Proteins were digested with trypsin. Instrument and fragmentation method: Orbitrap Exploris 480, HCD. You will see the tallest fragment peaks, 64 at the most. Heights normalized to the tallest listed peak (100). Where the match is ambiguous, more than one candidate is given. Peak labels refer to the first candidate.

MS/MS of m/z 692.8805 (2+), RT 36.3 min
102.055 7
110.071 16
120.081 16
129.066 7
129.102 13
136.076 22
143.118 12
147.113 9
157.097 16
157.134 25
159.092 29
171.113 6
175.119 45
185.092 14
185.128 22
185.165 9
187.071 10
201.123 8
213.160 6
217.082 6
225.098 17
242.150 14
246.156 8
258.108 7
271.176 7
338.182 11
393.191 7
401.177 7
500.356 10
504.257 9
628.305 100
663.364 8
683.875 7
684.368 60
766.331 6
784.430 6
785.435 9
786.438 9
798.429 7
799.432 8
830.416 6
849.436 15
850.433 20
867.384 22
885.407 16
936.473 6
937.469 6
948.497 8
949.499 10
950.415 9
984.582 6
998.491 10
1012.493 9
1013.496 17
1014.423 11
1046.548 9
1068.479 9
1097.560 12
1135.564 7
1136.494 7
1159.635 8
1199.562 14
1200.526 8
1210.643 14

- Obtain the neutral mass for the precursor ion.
  1383.746 Da [(m/z − 1.00728) × 2].

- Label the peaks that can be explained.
  175.119: y1 +R, 500.356: y4 +LVL, 984.582: y8, 401.177: b3 +RDE, 885.407: b7, 998.491: b8 +L, 1097.560: b9 +V, 1210.643: b10 +L, 271.176: y2-NH3, 683.875: p-H2O++, 684.368: p-NH3++, 102.055: imm. E

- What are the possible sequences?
  RDEQNLELVLR - high, 99%